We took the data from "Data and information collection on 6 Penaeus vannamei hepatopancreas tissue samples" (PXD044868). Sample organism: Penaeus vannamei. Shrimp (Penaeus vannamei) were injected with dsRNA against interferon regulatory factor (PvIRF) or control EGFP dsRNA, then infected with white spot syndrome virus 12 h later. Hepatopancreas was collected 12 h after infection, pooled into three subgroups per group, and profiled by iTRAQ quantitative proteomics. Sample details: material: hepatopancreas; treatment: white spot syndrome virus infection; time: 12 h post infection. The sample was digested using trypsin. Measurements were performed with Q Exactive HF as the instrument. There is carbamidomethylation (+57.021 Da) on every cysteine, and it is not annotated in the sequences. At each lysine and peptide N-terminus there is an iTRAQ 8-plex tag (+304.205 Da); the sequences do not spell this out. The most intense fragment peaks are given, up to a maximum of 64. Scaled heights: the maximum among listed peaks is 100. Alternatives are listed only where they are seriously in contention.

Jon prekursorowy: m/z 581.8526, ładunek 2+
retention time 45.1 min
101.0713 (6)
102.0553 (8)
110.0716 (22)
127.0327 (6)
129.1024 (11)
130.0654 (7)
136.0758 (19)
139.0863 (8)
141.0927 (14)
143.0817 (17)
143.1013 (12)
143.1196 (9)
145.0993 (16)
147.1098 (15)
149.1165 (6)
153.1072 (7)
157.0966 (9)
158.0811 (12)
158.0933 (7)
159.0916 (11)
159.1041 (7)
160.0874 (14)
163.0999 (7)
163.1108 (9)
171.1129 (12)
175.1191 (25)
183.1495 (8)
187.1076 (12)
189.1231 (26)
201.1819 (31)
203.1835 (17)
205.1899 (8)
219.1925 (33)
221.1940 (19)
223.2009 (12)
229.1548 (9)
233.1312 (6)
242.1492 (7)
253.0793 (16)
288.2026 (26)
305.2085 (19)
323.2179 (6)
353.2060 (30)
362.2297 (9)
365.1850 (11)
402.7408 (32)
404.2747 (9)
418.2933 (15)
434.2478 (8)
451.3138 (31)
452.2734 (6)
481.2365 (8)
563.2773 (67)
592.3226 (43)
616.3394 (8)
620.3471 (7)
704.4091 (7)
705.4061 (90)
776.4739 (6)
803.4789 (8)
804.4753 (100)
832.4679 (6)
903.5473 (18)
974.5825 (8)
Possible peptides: {"GTELVVAAV": 0.99}
Modified residues: only the fixed ones
Precursor mass error: -0.5 ppm
Explained intensity: 30%
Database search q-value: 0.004
Organism: Penaeus vannamei
Measured neutral mass: 1161.691 Da
Cleavage: one end was not made by the enzyme
Annotation: 102.0553 is immonium E; 171.1129 is y2-H2O; 189.1231 is y2; 242.1492 is y3-H2O; 362.2297 is b1; 592.3226 is b3; 705.4061 is b4; 804.4753 is b5; 903.5473 is b6; 974.5825 is b7